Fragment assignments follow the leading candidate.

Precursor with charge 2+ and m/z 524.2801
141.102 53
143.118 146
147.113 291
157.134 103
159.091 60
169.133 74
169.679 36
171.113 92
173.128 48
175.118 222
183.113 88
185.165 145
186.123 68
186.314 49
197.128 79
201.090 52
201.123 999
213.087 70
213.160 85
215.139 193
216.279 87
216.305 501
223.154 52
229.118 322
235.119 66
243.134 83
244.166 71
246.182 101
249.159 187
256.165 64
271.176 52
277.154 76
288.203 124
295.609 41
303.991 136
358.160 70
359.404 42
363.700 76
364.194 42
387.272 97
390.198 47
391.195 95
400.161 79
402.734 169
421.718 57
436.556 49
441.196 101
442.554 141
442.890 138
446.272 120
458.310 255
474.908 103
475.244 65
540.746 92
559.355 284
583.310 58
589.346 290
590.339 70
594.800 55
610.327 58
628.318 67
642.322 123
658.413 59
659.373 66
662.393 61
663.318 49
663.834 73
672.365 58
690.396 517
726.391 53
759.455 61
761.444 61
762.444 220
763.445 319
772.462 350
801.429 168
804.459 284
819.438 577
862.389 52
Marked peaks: 175.118 (y1 +R), 288.203 (y2 +L), 387.272 (y3 +V), 458.310 (y4 +A), 589.346 (y5 +M), 690.396 (y6 +T), 819.438 (y7 +E), 229.118 (b2 +DL), 358.160 (b3 +E), 271.176 (y2-NH3), 801.429 (y7-H2O), 441.196 (b4-H2O), 201.123 (a2)
Sequence: DLETMAVLR (secure)
Precursor error: +2.5 ppm
Intensity explained: 35%
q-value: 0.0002
Protein: Optineurin (OPTN, Q3ZC32)
Position in protein: 451-459
Observed mass: 1046.546 Da
Another precursor seems to contribute: IYNVIGTLR/2 at m/z 524.81, with 277.154 (b2), 391.195 (b3), 446.272 (y4), 559.355 (y5), 772.462 (y7)

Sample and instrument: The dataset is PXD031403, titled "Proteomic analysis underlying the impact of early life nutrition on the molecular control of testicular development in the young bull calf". The origin of the sample is Bos taurus. Conditions of this sample: material: testes parenchyma. Proteolysis: trypsin. The mass spectrometer used was Q Exactive, with HCD as the fragmentation method.